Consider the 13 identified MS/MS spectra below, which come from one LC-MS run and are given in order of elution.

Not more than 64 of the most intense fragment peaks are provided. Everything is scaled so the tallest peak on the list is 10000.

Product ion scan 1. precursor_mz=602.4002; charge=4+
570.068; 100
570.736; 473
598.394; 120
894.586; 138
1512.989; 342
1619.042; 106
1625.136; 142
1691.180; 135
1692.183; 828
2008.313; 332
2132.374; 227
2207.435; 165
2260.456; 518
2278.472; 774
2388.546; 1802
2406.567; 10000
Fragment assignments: [(1512.989, "y14+"), (2008.313, "y19+"), (2207.435, "y21+ +AK"), (2278.472, "y22+ +A"), (894.586, "b9+"), (1619.042, "b16+"), (2132.374, "b21+"), (2260.456, "b22+ +K"), (2406.567, "prec+")]
Possible sequences:
1. KAAKPKAAKPKATKAKKAVSKKK, probability 90%

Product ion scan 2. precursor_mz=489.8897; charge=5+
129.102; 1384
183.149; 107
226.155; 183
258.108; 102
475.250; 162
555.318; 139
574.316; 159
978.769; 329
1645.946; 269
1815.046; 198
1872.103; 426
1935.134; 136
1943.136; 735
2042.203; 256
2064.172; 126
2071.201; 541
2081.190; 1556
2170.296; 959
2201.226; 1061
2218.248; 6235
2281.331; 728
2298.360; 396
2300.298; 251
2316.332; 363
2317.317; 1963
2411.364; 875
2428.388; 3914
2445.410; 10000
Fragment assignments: [(475.250, "y4+"), (574.316, "y5+ +V"), (2081.190, "y20+"), (2218.248, "y21+ +H"), (2317.317, "y22+ +V"), (1872.103, "b18+"), (2042.203, "b20+ +VA"), (2170.296, "b21+ +K"), (2298.360, "b22+ +Q"), (258.108, "y2-H2O+"), (2064.172, "y20-NH3+"), (2201.226, "y21-NH3+"), (2300.298, "y22-NH3+"), (2281.331, "b22-NH3+"), (2445.410, "prec+"), (226.155, "int PK")]
Possible sequences:
1. KVHGSLARAGKVRGQTPKVAKQE, probability 90%

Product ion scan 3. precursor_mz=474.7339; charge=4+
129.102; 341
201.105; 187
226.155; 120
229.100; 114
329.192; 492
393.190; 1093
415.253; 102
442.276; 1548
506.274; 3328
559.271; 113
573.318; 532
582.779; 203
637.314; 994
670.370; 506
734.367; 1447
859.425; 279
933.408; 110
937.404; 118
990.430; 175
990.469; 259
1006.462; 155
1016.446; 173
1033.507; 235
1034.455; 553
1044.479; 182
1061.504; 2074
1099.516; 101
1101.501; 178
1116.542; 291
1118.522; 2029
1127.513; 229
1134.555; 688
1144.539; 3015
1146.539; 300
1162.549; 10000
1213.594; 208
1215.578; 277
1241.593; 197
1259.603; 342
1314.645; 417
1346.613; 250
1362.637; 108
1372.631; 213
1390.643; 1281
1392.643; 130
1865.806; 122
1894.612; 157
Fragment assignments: [(393.190, "y3+ +M[Oxidation]RA"), (506.274, "y4+ +L"), (637.314, "y5+ +M"), (734.367, "y6+ +P"), (226.155, "b2+ +KP"), (859.425, "b7+"), (990.469, "b8+ +M"), (1061.504, "b9+ +A"), (1162.549, "b10+ +T"), (1259.603, "b11+ +P"), (1390.643, "b12+ +M"), (329.192, "y3-CH4SO+"), (442.276, "y4-CH4SO+"), (573.318, "y5-CH4SO+"), (670.370, "y6-CH4SO+"), (1044.479, "b9-NH3+"), (1144.539, "b10-H2O+"), (1241.593, "b11-H2O+"), (1372.631, "b12-H2O+"), (1033.507, "a9+"), (1134.555, "a10+"), (201.105, "int PM-CO"), (229.100, "int PM")]
Possible sequences:
1. KPMSQMRMATPMLM[Oxidation]RA, probability 99%

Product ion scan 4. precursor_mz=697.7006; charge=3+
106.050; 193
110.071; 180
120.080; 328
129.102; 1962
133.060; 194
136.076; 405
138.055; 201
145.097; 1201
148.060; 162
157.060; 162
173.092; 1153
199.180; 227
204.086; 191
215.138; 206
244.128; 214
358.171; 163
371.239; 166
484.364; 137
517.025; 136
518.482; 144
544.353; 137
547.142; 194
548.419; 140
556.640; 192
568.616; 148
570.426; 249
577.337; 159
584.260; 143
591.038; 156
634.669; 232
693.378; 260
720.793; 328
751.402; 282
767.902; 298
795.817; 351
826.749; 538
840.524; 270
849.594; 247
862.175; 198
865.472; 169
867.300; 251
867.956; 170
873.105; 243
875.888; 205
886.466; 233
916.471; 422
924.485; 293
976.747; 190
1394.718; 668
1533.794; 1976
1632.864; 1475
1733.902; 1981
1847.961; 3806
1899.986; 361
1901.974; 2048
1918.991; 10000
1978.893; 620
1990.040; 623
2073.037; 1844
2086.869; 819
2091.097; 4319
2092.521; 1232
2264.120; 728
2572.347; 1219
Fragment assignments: [(148.060, "y1+ +E"), (1533.794, "y13+"), (1632.864, "y14+ +V"), (1733.902, "y15+ +T"), (1847.961, "y16+ +N"), (924.485, "y16++"), (1918.991, "y17+ +A"), (1990.040, "y18+ +A"), (173.092, "b2+ +TA"), (244.128, "b3+ +A"), (358.171, "b4+ +N"), (1901.974, "y17-NH3+"), (145.097, "a2+"), (215.138, "int IT")]
Possible sequences:
1. TAANTVAQITKRKWETSGE, probability 90%

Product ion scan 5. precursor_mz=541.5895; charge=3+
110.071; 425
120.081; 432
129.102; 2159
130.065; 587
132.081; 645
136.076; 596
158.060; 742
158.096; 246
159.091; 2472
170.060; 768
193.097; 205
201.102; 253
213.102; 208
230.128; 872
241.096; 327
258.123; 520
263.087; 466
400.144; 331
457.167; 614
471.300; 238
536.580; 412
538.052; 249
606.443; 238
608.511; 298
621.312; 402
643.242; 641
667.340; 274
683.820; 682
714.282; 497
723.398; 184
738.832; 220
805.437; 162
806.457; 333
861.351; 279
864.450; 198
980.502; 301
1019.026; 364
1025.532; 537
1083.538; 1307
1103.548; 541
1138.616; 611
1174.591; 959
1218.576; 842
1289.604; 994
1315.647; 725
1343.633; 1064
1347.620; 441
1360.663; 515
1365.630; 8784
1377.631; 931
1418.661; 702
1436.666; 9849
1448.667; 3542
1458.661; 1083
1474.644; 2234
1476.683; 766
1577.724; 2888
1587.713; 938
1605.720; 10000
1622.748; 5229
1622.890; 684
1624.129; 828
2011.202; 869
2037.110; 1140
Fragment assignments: [(263.087, "y2+ +DE"), (400.144, "y3+ +H"), (457.167, "y4+ +G"), (643.242, "y5+ +W"), (714.282, "y6+ +A"), (861.351, "y7+ +F"), (1365.630, "y11+"), (1436.666, "y12+ +A"), (258.123, "b2+ +WA"), (980.502, "b8+"), (1360.663, "b11+ +WGH"), (1347.620, "y11-H2O+"), (1418.661, "y12-H2O+"), (1343.633, "b11-NH3+"), (1458.661, "b12-NH3+"), (230.128, "a2+"), (1622.748, "prec+"), (110.071, "imm(H)"), (120.081, "imm(F)"), (136.076, "imm(Y)"), (159.091, "imm(W)")]
Possible sequences:
1. WAGYRKFAWGHDE, probability 99%

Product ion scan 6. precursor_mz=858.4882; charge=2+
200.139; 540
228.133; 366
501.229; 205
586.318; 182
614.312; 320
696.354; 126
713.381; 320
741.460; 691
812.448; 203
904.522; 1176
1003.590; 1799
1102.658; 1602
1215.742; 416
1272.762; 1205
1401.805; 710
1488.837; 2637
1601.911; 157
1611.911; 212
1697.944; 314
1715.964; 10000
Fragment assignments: [(741.460, "y6+"), (904.522, "y7+ +Y"), (1003.590, "y8+ +V"), (1102.658, "y9+ +V"), (1215.742, "y10+ +L"), (1272.762, "y11+ +G"), (1401.805, "y12+ +E"), (1488.837, "y13+ +S"), (1601.911, "y14+ +I"), (228.133, "b2+ +NI"), (501.229, "b5+ +SEG"), (614.312, "b6+ +L"), (713.381, "b7+ +V"), (812.448, "b8+ +V"), (696.354, "b7-NH3+"), (200.139, "a2+"), (586.318, "a6+"), (1715.964, "prec+")]
Possible sequences:
1. NISEGLVVYPKVIER, probability 99%

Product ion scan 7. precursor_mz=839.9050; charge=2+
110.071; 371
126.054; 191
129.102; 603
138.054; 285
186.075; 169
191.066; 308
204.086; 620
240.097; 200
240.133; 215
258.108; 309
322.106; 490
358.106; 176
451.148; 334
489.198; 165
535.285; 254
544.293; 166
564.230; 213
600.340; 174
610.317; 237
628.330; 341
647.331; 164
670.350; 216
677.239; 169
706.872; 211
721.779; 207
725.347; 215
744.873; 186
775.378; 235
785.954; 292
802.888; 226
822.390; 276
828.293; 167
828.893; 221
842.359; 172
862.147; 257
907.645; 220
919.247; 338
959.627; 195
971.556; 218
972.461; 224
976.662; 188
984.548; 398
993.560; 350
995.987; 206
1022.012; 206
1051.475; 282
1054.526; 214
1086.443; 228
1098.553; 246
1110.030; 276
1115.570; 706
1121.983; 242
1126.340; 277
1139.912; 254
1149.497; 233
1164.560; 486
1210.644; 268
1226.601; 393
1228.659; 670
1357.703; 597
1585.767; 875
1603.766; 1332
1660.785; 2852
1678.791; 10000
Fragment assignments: [(191.066, "y2+ +DG"), (322.106, "y3+ +M"), (451.148, "y4+ +E"), (564.230, "y5+ +I"), (1051.475, "y9+"), (1164.560, "y10+ +I"), (775.378, "y13++ +QEK"), (258.108, "b2+ +EQ"), (628.330, "b5+ +EKI"), (1115.570, "b9+"), (1228.659, "b10+ +I"), (1357.703, "b11+ +E"), (744.873, "b12++ +M"), (1603.766, "b13+ +D"), (240.097, "b2-H2O+"), (610.317, "b5-H2O+"), (725.347, "b6-H2O+"), (1098.553, "b9-NH3+"), (1210.644, "b10-H2O+"), (670.350, "b11-H2O++"), (1585.767, "b13-H2O+"), (1678.791, "prec+"), (489.198, "int IEMD")]
Possible sequences:
1. EQEKIDKLMIEMDG, probability 99%

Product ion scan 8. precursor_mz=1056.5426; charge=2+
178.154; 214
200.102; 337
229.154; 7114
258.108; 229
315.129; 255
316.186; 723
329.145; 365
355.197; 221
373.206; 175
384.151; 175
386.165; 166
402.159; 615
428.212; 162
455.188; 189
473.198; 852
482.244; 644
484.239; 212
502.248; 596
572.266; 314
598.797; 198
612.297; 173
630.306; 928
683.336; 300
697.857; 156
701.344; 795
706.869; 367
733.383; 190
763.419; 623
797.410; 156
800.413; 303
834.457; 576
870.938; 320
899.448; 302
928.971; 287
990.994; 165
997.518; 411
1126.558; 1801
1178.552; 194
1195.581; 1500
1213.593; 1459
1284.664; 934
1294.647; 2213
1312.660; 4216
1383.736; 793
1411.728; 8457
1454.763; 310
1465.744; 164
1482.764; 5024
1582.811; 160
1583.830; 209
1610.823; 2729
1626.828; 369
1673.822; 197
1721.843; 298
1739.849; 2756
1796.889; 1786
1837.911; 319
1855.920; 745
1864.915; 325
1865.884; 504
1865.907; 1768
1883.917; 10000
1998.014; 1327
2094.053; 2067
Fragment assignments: [(229.154, "y2+ +PI"), (316.186, "y3+ +S"), (373.206, "y4+ +G"), (502.248, "y5+ +E"), (630.306, "y6+ +Q"), (701.344, "y7+ +A"), (800.413, "y8+ +V"), (1998.014, "y20+"), (482.244, "b5+"), (763.419, "b8+ +PAL"), (834.457, "b9+ +A"), (997.518, "b10+ +Y"), (1126.558, "b11+ +E"), (1213.593, "b12+ +S"), (1312.660, "b13+ +V"), (1411.728, "b14+ +V"), (1482.764, "b15+ +A"), (1610.823, "b16+ +Q"), (1796.889, "b18+ +EG"), (1883.917, "b19+ +S"), (990.994, "b20++ +P"), (355.197, "y4-H2O+"), (484.239, "y5-H2O+"), (612.297, "y6-H2O+"), (683.336, "y7-H2O+"), (1195.581, "b12-H2O+"), (1294.647, "b13-H2O+"), (697.857, "b14-NH3++"), (1465.744, "b15-NH3+"), (1721.843, "b17-H2O+"), (1865.907, "b19-H2O+"), (1284.664, "a13+"), (1383.736, "a14+"), (1454.763, "a15+"), (1855.920, "a19+"), (200.102, "int AQ"), (258.108, "int QE"), (315.129, "int QEG"), (329.145, "int AQE"), (386.165, "int AQEG"), (402.159, "int QEGS"), (428.212, "int VAQE")]
Possible sequences:
1. NPGGRPALAYESVVAQEGSPI, probability 99%

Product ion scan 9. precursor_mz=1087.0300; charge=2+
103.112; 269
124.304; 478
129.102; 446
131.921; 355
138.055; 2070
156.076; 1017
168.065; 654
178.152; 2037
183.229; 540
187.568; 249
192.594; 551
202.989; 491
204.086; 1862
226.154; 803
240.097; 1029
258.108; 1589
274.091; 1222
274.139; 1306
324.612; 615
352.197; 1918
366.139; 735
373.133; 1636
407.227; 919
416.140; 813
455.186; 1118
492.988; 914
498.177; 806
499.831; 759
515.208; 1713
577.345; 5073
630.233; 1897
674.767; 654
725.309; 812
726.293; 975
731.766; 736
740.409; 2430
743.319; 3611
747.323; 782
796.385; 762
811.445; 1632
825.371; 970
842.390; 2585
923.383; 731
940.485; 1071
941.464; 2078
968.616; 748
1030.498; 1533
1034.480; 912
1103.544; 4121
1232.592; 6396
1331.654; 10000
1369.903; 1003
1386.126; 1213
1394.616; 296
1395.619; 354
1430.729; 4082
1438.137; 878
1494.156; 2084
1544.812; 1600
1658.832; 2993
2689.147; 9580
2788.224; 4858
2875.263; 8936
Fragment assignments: [(156.076, "y1+ +H"), (352.197, "y3+ +PV"), (577.345, "y5+ +PK"), (740.409, "y6+ +Y"), (811.445, "y7+ +A"), (940.485, "y8+ +E"), (1103.544, "y9+ +Y"), (1232.592, "y10+ +E"), (1331.654, "y11+ +V"), (1430.729, "y12+ +V"), (1658.832, "y14+ +DL"), (416.140, "b4+"), (515.208, "b5+ +V"), (630.233, "b6+ +D"), (743.319, "b7+ +L"), (842.390, "b8+ +V"), (941.464, "b9+ +V"), (498.177, "b5-NH3+"), (725.309, "b7-H2O+"), (726.293, "b7-NH3+"), (226.154, "int PK")]
Possible sequences:
1. DGENVDLVVEYEAYPKPVH, probability 99%

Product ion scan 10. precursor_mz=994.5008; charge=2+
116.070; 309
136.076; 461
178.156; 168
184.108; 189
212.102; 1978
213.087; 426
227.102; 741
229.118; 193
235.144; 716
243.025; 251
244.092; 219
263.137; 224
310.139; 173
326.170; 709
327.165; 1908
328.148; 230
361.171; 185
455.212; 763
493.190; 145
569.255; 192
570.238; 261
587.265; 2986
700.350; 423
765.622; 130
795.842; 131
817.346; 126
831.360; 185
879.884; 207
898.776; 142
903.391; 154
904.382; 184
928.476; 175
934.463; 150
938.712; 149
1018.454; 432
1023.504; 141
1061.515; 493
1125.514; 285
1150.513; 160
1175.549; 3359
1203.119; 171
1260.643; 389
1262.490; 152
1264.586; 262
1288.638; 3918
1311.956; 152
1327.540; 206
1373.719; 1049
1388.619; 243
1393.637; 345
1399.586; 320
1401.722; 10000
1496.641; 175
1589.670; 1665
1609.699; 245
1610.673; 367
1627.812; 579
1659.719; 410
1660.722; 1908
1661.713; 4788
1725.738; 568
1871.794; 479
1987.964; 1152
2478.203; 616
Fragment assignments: [(361.171, "y3+ +VEN"), (587.265, "y5+ +PE"), (700.350, "y6+ +L"), (1061.515, "b9+"), (1175.549, "b10+ +N"), (1288.638, "b11+ +I"), (1401.722, "b12+ +L"), (1627.812, "b14+ +PE"), (928.476, "b16++ +VE"), (244.092, "y2-H2O+"), (569.255, "y5-H2O+"), (570.238, "y5-NH3+"), (1260.643, "a11+"), (1373.719, "a12+"), (227.102, "int PE"), (229.118, "int EV"), (326.170, "int PEV"), (455.212, "int PEVE"), (136.076, "imm(Y)")]
Possible sequences:
1. DYHARFATVNILPEVEN, probability 90%
Likely co-fragmented peptide: YVDDTQFVRFDSDAPDP, 2+, precursor 993.94. Ions: y1+ 116.070, b2+ 263.137, y3+ 328.148, b4+ 493.190, y12+ 1393.637, y14+ 1609.699, b14+ 1659.719, b16+ 1871.794

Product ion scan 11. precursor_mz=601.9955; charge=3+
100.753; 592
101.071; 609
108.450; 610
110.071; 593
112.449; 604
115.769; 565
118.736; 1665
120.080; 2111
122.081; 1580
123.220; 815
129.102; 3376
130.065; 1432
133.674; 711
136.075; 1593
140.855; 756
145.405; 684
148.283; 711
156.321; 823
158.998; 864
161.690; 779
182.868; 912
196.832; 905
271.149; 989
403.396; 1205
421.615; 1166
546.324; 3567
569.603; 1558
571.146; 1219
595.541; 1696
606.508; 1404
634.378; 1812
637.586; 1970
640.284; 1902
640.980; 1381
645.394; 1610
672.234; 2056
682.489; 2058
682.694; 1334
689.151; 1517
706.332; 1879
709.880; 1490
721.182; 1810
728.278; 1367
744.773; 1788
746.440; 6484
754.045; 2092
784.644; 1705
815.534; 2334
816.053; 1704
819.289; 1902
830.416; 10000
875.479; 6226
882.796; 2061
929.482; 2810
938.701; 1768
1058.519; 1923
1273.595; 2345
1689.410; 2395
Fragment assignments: [(546.324, "y5+"), (645.394, "y6+ +V"), (746.440, "y7+ +T"), (875.479, "y8+ +E"), (830.416, "b7+"), (929.482, "b8+ +V"), (1058.519, "b9+ +E"), (129.102, "y1-H2O+"), (101.071, "imm(Q)")]
Possible sequences:
1. DLRSWTAVETVAQISK, probability 90%

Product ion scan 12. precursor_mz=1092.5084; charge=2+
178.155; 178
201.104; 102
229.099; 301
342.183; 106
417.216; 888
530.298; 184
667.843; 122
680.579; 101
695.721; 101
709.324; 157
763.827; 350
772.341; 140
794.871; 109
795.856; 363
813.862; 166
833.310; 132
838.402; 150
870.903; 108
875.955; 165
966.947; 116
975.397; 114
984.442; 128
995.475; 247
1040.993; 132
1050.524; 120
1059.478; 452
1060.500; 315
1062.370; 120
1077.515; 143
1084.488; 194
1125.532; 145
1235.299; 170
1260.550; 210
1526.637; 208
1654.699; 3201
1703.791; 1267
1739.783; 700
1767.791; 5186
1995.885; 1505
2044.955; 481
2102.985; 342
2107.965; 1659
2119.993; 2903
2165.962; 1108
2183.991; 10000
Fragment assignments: [(417.216, "y4+"), (530.298, "y5+ +L"), (1125.532, "y10+"), (875.955, "y15++"), (833.310, "b6+"), (1059.478, "b8+ +LI"), (1260.550, "b10+ +SN"), (1526.637, "b12+ +HE"), (763.827, "b12++"), (1654.699, "b13+ +Q"), (1767.791, "b14+ +L"), (1995.885, "b16+ +PM"), (667.843, "y12-NH3++"), (995.475, "b8-CH4SO+"), (1703.791, "b14-CH4SO+"), (1060.500, "prec-CH4SO++"), (2183.991, "prec+"), (342.183, "int LPM")]
Possible sequences:
1. [Acetyl]-M[Oxidation]EDQRDLISNHEQLPMLG, probability 90%

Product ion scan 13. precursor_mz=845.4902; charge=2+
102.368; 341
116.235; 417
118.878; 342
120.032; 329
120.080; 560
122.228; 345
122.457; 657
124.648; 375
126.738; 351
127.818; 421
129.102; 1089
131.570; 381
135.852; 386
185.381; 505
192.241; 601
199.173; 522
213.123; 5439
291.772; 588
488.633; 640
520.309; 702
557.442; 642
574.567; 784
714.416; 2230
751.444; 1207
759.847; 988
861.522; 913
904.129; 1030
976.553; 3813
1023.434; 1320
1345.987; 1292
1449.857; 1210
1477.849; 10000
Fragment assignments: [(213.123, "y2+ +PP"), (520.309, "y5+ +PPL"), (714.416, "y7+ +PP"), (751.444, "b7+"), (976.553, "b9+ +PQ"), (1477.849, "b14+"), (1449.857, "a14+")]
Possible sequences:
1. DVPGRLLPQPPPPLPP, probability 90%

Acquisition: The material is from Bos taurus. Immunopeptidomics of Theileria parva-infected bovine lymphocyte cell lines with defined BoLA genotypes, to identify parasite peptides presented by BoLA-I and BoLA-DR as candidate T-cell antigens. These runs hold BoLA-DR (ILA-21) eluted peptides from individual cell lines, split into pooled odd and even HPLC fractions. Digestion enzyme: none used.